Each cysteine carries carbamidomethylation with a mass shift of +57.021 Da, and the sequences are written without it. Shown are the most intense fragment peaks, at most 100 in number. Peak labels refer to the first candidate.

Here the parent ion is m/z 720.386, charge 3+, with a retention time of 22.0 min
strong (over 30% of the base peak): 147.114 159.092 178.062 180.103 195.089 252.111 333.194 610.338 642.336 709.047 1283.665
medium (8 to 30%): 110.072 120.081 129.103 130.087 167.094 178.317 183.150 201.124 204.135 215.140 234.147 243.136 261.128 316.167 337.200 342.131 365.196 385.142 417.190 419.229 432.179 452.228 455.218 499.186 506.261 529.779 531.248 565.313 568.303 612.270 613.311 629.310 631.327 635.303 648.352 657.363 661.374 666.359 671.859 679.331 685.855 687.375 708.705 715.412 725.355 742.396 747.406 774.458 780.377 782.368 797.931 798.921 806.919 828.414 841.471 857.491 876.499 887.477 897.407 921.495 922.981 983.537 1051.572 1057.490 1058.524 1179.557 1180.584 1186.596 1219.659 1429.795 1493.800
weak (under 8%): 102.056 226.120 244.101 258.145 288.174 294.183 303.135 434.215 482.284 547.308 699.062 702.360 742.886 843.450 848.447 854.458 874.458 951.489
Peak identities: 195.089 is b2, 642.336 is y12++, 252.111 is b3, 333.194 is y2, 1283.665 is y12, 147.114 is y1, 159.092 is W immonium, 610.338 is y12-CH4SO++, 129.103 is y1-H2O, 1219.659 is y12-CH4SO, 666.359 is b7, 648.352 is b7-H2O, 747.406 is y14++, 167.094 is a2, 261.128 is int. M[+15.9949]I, 365.196 is b4, 876.499 is b9, 857.491 is y8-CH4SO, 661.374 is y6, 337.200 is a4, 110.072 is H immonium, 215.140 is int. IT, 452.228 is b5, 797.931 is y15++, 1493.800 is y14, 1429.795 is y14-CH4SO, 806.919 is b17++, 565.313 is b6, 130.087 is y1-NH3, 529.779 is y9++, 774.458 is y7, 921.495 is y8, 316.167 is y2-NH3, 1051.572 is y20++, 201.124 is int. LS, 699.062 is precursor-CH4SO+++, 258.145 is int. GLS, 434.215 is b5-H2O, 226.120 is int. PAG, 547.308 is b6-H2O, 848.447 is b18-H2O++
Matches: {"GHGLSITPLPAGHM[+15.9949]IGGTIWK": "near certain"}
Formula: C98H155N27O26S
Theoretical neutral mass: 2158.1357 Da
Intensity explained: 54%
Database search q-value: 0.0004
Protein: Cleavage and polyadenylation specificity factor subunit 2 (CPSF2, Q9P2I0)
Location: 141-161

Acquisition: organism=Homo sapiens. Recorded for this sample: strain: HepG2; material: cell lysate; extract: biotinylated RNA probe streptavidin pull-down; fraction: gel band 03. Digestion: trypsin. MS used: Orbitrap Fusion Lumos.